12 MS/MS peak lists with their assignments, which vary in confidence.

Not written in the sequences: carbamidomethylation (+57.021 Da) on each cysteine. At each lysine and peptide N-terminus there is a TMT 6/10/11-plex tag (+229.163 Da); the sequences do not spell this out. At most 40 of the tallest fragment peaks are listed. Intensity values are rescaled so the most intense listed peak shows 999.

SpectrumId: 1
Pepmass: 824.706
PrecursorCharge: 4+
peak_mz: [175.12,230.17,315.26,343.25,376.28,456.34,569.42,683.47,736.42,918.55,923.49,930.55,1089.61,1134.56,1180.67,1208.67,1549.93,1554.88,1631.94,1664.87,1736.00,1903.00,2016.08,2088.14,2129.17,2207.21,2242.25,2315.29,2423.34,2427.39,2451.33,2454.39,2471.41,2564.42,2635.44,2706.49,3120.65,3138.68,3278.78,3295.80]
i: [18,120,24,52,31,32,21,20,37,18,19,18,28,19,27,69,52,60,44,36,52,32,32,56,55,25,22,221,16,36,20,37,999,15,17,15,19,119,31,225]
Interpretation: SYENQKPPFDAKNPFLAAVTTNR
Estimated confidence: 90%
Also possible: none found
Modified residues: only the fixed ones; Theoretical neutral mass: 3294.7969 Da; Matched intensity: 27%; Protein match: NADPH--cytochrome P450 reductase (POR, P16435)
Peak labels: 175.12 (y1), 1089.61 (y10), 1631.94 (y13), 2088.14 (y17), 1208.67 (b6), 1664.87 (b10), 2207.21 (b13), 2451.33 (b15), 2564.42 (b16), 2635.44 (b17), 2706.49 (b18), 2427.39 (y18-H2O), 1180.67 (a6), 2423.34 (a15), 3295.80 (precursor), 230.17 (cleaved tag)

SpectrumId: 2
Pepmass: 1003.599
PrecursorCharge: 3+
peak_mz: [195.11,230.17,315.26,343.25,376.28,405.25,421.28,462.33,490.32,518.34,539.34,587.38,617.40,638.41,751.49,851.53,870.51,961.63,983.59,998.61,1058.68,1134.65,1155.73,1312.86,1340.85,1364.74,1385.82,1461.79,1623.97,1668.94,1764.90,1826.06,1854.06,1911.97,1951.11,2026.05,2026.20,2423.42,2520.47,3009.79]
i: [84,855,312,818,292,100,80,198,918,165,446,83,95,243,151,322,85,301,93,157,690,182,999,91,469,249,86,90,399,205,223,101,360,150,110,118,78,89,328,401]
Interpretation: LFPPWIKPADTEPPPLLVYK
Estimated confidence: 99%
Also possible: none found
Modified residues: only the fixed ones; Theoretical neutral mass: 3007.7759 Da; Matched intensity: 82%; Protein match: Pre-mRNA-processing-splicing factor 8 (PRPF8, Q6P2Q9)
Peak labels: 376.28 (y1), 539.34 (y2), 638.41 (y3), 751.49 (y4), 961.63 (y6), 1058.68 (y7), 1155.73 (y8), 1385.82 (y10), 1668.94 (y13), 2026.20 (y14), 343.25 (b1), 490.32 (b2), 587.38 (b3), 870.51 (b5), 983.59 (b6), 1340.85 (b7), 1623.97 (b10), 1854.06 (b12), 1951.11 (b13), 315.26 (a1), 462.33 (a2), 1312.86 (a7), 1826.06 (a12), 195.11 (int PP), 405.25 (int PPPL), 421.28 (int PPLL), 518.34 (int PPPLL), 617.40 (int PPPLLV), 851.53 (int PPWIK), 230.17 (cleaved tag)

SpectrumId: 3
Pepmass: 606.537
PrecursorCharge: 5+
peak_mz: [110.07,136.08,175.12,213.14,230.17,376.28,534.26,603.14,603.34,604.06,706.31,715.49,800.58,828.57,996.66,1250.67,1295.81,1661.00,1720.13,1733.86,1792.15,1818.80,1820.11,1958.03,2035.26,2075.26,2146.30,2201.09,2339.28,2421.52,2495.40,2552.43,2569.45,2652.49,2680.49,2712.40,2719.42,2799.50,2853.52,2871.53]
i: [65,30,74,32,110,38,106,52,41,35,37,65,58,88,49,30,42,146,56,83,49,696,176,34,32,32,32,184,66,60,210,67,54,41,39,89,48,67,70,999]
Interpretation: QKLPALGEKRPEGACGDGQSSR
Estimated confidence: 90%
Also possible: none found
Modified residues: only the fixed ones; Theoretical neutral mass: 3027.6492 Da; Matched intensity: 35%; Protein match: Transforming acidic coiled-coil-containing protein 2 (TACC2, O95359)
Peak labels: 175.12 (y1), 534.26 (y5), 706.31 (y7), 1733.86 (y14), 2201.09 (y19), 715.49 (b2), 828.57 (b3), 996.66 (b5), 1295.81 (b8), 2035.26 (b12), 2495.40 (b17), 2552.43 (b18), 2680.49 (b19), 1792.15 (b10-NH3), 2075.26 (b13-NH3), 2146.30 (b14-NH3), 800.58 (a3), 2652.49 (a19), 603.14 (precursor-NH3^5), 230.17 (cleaved tag), 603.34 (precursor-NH3^5 iso1)

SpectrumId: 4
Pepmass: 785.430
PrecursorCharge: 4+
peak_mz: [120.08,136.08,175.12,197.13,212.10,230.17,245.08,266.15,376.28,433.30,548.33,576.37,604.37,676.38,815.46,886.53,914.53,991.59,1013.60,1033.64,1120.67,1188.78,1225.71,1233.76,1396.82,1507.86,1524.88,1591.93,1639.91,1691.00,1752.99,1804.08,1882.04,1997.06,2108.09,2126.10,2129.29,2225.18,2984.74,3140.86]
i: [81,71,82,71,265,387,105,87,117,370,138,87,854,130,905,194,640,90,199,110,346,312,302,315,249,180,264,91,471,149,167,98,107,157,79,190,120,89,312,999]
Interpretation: VFGAPNVVEDEIDQYLSKQDGK
Estimated confidence: 99%
Also possible: none found
Modified residues: only the fixed ones; Theoretical neutral mass: 3137.6853 Da; Matched intensity: 74%; Protein match: Nuclear protein localization protein 4 homolog (NPLOC4, Q8TAT6)
Peak labels: 376.28 (y1), 433.30 (y2), 548.33 (y3), 676.38 (y4), 1033.64 (y5), 1120.67 (y6), 1233.76 (y7), 1396.82 (y8), 1524.88 (y9), 1639.91 (y10), 1752.99 (y11), 1882.04 (y12), 1997.06 (y13), 2126.10 (y14), 2225.18 (y15), 604.37 (b4), 815.46 (b6), 914.53 (b7), 1013.60 (b8), 266.15 (y3-NH3++), 1507.86 (y9-NH3), 2108.09 (y14-H2O), 576.37 (a4), 886.53 (a7), 212.10 (int PN), 245.08 (int ED), 120.08 (immonium F), 136.08 (immonium Y), 230.17 (cleaved tag)

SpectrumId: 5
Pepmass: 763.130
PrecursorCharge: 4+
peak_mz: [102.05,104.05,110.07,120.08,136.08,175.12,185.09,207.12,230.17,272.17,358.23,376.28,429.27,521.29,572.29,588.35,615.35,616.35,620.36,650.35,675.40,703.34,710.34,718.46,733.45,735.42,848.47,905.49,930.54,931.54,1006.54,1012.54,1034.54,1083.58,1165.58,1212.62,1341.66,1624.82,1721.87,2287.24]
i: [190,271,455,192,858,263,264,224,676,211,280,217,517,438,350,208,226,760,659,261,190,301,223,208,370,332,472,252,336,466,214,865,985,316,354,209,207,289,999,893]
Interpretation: YQVLDGEMYPPSVEEAPVLMHYPR
Estimated confidence: 99%
Also possible: none found
Modified residues: only the fixed ones; Theoretical neutral mass: 3048.4928 Da; Matched intensity: 65%; Protein match: Prostaglandin G/H synthase 1 (PTGS1, P23219)
Peak labels: 175.12 (y1), 272.17 (y2), 572.29 (y4), 703.34 (y5), 1012.54 (y8), 1083.58 (y9), 1212.62 (y10), 1341.66 (y11), 1624.82 (y14), 1721.87 (y15), 521.29 (b2), 620.36 (b3), 733.45 (b4), 848.47 (b5), 905.49 (b6), 1034.54 (b7), 1165.58 (b8), 1006.54 (a7), 185.09 (int PS), 102.05 (immonium E), 104.05 (immonium M), 110.07 (immonium H), 136.08 (immonium Y), 230.17 (cleaved tag)

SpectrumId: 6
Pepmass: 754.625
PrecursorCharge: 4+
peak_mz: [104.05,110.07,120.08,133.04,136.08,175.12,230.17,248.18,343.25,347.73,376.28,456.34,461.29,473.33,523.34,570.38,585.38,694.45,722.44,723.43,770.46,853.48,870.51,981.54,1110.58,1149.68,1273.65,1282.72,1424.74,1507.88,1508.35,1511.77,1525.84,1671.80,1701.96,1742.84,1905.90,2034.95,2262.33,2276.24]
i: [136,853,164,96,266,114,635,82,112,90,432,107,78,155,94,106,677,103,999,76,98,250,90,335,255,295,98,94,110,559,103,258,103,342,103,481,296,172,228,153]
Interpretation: LIEHMQEYACSCDVEEIFRK
Estimated confidence: 99%
Also possible: none found
Modified residues: only the fixed ones; Theoretical neutral mass: 3014.4706 Da; Matched intensity: 77%; Protein match: Caspase-1 (CASP1, P29466)
Peak labels: 376.28 (y1), 461.29 (y5++), 1149.68 (y7), 1424.74 (y9), 1511.77 (y10), 1671.80 (y11), 1742.84 (y12), 1905.90 (y13), 2034.95 (y14), 343.25 (b1), 456.34 (b2), 585.38 (b3), 722.44 (b4), 853.48 (b5), 981.54 (b6), 1110.58 (b7), 1273.65 (b8), 694.45 (a4), 104.05 (immonium M), 110.07 (immonium H), 120.08 (immonium F), 133.04 (immonium C(cam)), 136.08 (immonium Y), 230.17 (cleaved tag)

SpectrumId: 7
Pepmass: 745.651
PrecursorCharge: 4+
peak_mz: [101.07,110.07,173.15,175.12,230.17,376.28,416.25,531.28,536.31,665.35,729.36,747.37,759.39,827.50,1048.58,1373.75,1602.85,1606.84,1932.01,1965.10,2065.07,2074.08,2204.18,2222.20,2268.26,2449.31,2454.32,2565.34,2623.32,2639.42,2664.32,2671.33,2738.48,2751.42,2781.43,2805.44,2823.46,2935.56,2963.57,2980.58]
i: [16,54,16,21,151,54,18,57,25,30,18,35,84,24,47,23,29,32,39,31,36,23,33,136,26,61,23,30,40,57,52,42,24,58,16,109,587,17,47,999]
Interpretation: WDLDQEKTQVTELNRECK
Estimated confidence: 99%
Also possible: none found
Modified residues: only the fixed ones; Theoretical neutral mass: 2978.5740 Da; Matched intensity: 22%; Protein match: Envoplakin (EVPL, Q92817)
Peak labels: 376.28 (y1), 536.31 (y2), 665.35 (y3), 1048.58 (y6), 1606.84 (y11), 2449.31 (y16), 416.25 (b1), 531.28 (b2), 759.39 (b4), 1373.75 (b7), 1602.85 (b9), 1932.01 (b12), 2204.18 (y14-NH3), 101.07 (immonium Q), 230.17 (cleaved tag)

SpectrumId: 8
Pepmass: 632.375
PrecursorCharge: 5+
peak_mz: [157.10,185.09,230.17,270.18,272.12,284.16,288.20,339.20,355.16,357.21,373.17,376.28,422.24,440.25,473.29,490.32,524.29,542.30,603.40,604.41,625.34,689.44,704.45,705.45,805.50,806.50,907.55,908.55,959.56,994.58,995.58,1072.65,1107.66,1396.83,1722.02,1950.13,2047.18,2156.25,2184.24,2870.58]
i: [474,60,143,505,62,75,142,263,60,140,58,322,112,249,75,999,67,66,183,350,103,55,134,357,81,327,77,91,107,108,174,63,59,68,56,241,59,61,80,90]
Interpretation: EKLCFLDKVEPHATIAEIK
Estimated confidence: 90%
Also possible: none found
Modified residues: only the fixed ones; Theoretical neutral mass: 3156.8392 Da; Matched intensity: 15%; Protein match: Very-long-chain enoyl-CoA reductase (TECR, Q9NZ01)
Peak labels: 376.28 (y1), 689.44 (y4), 1722.02 (b8), 1950.13 (b10), 2047.18 (b11), 2184.24 (b12), 2156.25 (a12), 230.17 (cleaved tag)

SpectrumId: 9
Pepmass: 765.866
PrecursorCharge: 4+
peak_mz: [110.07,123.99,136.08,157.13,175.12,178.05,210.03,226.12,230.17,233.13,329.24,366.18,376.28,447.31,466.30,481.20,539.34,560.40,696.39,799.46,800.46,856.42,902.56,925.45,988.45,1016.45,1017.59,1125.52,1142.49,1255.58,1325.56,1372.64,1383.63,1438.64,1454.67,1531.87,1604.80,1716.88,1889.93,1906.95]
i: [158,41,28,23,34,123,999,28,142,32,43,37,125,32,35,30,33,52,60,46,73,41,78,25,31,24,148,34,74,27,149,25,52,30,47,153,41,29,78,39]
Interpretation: HCAYEHDIQALSPQVQQVQDDGHR
Estimated confidence: 60%
Also possible: something else, 40%
Peak labels: 175.12 (y1), 1142.49 (b7), 1255.58 (b8), 1383.63 (b9), 1454.67 (b10), 110.07 (immonium H), 136.08 (immonium Y), 230.17 (cleaved tag)

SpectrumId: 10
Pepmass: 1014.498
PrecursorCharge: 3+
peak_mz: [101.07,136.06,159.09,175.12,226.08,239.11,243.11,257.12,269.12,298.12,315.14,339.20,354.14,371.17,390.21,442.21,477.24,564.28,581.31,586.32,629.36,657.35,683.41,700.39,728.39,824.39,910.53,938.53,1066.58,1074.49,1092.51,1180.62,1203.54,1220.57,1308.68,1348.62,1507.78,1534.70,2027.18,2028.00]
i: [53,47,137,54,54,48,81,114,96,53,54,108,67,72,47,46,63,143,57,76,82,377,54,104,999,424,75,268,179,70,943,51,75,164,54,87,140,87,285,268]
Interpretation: GNQGAAPIQNQQAWQQPGNPYSSSQR
Estimated confidence: 99%
Also possible: none found
Modified residues: only the fixed ones; Theoretical neutral mass: 3040.4702 Da; Matched intensity: 86%; Protein match: Cysteine-rich tail protein 1 (CYSRT1, A8MQ03)
Peak labels: 175.12 (y1), 390.21 (y3), 477.24 (y4), 564.28 (y5), 824.39 (y7), 1092.51 (y10), 1220.57 (y11), 1348.62 (y12), 1534.70 (y13), 586.32 (b4), 657.35 (b5), 728.39 (b6), 938.53 (b8), 1066.58 (b9), 1180.62 (b10), 1308.68 (b11), 1507.78 (b13), 1074.49 (y10-H2O), 1203.54 (y11-NH3), 629.36 (a5), 700.39 (a6), 910.53 (a8), 243.11 (int NQ), 257.12 (int QQ), 269.12 (int PGN), 315.14 (int WQ), 339.20 (int PIQ), 371.17 (int QNQ), 442.21 (int NQQA), 581.31 (int PIQNQ), 101.07 (immonium Q), 159.09 (immonium W)

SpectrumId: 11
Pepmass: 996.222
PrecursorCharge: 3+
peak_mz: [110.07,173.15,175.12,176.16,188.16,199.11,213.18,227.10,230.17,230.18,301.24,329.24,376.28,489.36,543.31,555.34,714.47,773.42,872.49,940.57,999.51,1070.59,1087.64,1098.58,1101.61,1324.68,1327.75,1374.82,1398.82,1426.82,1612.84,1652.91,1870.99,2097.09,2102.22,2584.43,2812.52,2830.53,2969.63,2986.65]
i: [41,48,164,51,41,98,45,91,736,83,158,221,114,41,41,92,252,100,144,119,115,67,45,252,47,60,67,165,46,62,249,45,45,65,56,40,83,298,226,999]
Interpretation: GQQVFLKDIWPTRDEIQAVER
Estimated confidence: 60%
Also possible: something else, 40%
Peak labels: 175.12 (y1), 1612.84 (y13), 543.31 (b3), 1374.82 (b8), 2584.43 (b18), 2812.52 (b20), 2986.65 (precursor), 230.17 (cleaved tag)

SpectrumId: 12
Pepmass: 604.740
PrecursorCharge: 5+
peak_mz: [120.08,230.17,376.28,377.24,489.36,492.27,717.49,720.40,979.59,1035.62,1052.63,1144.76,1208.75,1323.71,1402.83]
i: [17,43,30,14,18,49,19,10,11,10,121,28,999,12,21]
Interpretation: LYGKDCQFFPDKVQTEK
Estimated confidence: 90%
Also possible: none found
Modified residues: only the fixed ones; Theoretical neutral mass: 3018.6660 Da; Matched intensity: 9%; Protein match: Calcium-activated chloride channel regulator 4 (CLCA4, Q14CN2)
Peak labels: 376.28 (y1), 1402.83 (y8), 1035.62 (b5), 1323.71 (b7), 120.08 (immonium F), 230.17 (cleaved tag)

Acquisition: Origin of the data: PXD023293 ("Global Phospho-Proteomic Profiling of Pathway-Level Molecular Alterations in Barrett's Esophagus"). Species: Homo sapiens. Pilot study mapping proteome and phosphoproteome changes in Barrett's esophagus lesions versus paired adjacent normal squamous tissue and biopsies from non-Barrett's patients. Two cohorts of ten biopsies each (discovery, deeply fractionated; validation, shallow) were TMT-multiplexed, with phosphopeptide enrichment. Proteolysis was carried out with trypsin. Instrument for these spectra: Q Exactive HF-X. The peak lists were processed by MaxQuant, which moves fragments of known charge to their 1+ m/z.